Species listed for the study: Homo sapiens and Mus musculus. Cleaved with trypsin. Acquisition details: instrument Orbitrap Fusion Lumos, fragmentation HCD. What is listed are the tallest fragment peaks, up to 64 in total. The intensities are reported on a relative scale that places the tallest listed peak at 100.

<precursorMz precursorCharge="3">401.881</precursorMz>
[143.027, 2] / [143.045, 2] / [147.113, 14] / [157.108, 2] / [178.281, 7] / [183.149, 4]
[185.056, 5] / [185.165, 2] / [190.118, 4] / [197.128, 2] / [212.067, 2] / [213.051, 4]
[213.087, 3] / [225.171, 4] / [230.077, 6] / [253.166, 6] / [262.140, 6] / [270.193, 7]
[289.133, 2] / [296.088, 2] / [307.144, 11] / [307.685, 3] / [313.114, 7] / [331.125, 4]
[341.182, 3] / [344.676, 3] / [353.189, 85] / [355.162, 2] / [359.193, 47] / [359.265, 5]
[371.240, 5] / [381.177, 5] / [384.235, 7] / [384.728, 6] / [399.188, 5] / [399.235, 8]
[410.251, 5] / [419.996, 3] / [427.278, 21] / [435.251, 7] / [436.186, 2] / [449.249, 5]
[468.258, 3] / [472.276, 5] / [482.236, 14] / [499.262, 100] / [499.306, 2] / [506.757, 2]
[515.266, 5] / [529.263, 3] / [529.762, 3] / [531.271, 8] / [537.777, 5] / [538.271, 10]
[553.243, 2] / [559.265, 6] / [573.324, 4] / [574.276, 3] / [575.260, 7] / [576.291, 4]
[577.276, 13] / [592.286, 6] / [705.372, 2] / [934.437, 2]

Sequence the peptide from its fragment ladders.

The precursor ion at m/z 401.881 carries charge 3+, so its neutral mass is 1202.621 Da.

Starting from water plus a proton (19.018), the y series reads from the C-terminus:
y1 147.113: +128.095 = K
y2 307.144: +160.031 = C(+57.02)
y3 436.186: +129.042 = E
y4 592.286: +156.100 = R
y5 705.372: +113.086 = L/I
y7 934.437: +229.065 = a gap, perhaps D + N
Last y ion to whole peptide (MH+): 269.19 = a gap, perhaps L/I + R

From the N-terminus, the b series, with one proton (1.007) as its origin:
b2 270.193: +269.186 = a gap, perhaps L/I + R
b3 384.235: +114.042 = N
b4 499.262: +115.027 = D

That gives [gap 269.186]NDLREC[+57.0215]K; these steps do not settle the rest. L = Leu or Ile.

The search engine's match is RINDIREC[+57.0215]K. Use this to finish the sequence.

269.186 = RI (calculated 269.185)
Calculated mass 1202.619 Da; observed 1202.621 Da.

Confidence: 0.99
Matched peaks: 147.113: y(1), 307.144: y(2), 436.186: y(3), 592.286: y(4), 705.372: y(5), 353.189: y(5)²⁺, 934.437: y(7), 270.193: b(2), 384.235: b(3), 499.262: b(4), 384.728: b(6)²⁺, 449.249: b(7)²⁺, 529.263: b(8)²⁺, 289.133: y(2)-H2O, 574.276: y(4)-H2O, 575.260: y(4)-NH3, 344.676: y(5)-NH3²⁺, 515.266: y(8)-H2O²⁺, 253.166: b(2)-NH3, 482.236: b(4)-NH3, 230.077: int ND, 399.235: int IRE, 559.265: int IREC[+57.0215], 529.762: b(8)²⁺ M+1